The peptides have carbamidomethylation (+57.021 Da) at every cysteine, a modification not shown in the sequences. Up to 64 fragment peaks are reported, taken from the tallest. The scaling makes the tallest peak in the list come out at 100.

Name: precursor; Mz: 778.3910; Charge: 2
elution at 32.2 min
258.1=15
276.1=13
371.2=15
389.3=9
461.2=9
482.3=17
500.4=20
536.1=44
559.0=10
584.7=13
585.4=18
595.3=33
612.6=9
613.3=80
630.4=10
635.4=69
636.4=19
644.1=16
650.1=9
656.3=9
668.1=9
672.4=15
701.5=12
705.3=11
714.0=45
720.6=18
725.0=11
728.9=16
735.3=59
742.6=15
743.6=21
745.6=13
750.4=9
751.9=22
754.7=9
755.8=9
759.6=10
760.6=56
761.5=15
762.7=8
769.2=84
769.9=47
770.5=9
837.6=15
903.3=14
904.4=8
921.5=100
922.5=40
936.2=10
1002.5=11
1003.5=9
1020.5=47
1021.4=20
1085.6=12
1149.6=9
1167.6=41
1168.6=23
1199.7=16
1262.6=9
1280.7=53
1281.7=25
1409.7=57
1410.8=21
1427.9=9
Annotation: 276.1 = y2 +EK, 389.3 = y3 +L, 635.4 = y5 +VF, 750.4 = y6 +D, 837.6 = y7 +S, 1085.6 = y9 +FT, 714.0 = y12++ +ANR, 921.5 = b8, 1020.5 = b9 +V, 1167.6 = b10 +F, 1280.7 = b11 +L, 1409.7 = b12 +E, 1002.5 = b9-H2O, 1149.6 = b10-H2O, 1262.6 = b11-H2O, 769.2 = precursor-H2O++, 636.4 = y5 isotope, 922.5 = b8 isotope, 1003.5 = b9-H2O isotope, 1021.4 = b9 isotope, 1168.6 = b10 isotope, 1281.7 = b11 isotope, 1410.8 = b12 isotope
Match: EANRFTSDVFLEK
Confidence: high
PTMs: none; Formula: C69H106N18O23; Calculated mass: 1554.7678 Da; Mass error: -0.2 ppm; Neutral mass: 1554.767 Da; Cleavage: one end was not made by the enzyme; Order taken from the database: A2-R4, F5-T6

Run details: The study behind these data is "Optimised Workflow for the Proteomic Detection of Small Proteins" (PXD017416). The sample was obtained from Bacillus subtilis subsp. subtilis str. 168. Conditions of this sample: strain: 168 trp+; material: cells (intracellular proteins); extract: Lys-C digest; method: LTQ Orbitrap Elite, CID. Ion dissociation was performed by CID. The fragment scans are low resolution (about ±0.5 m/z).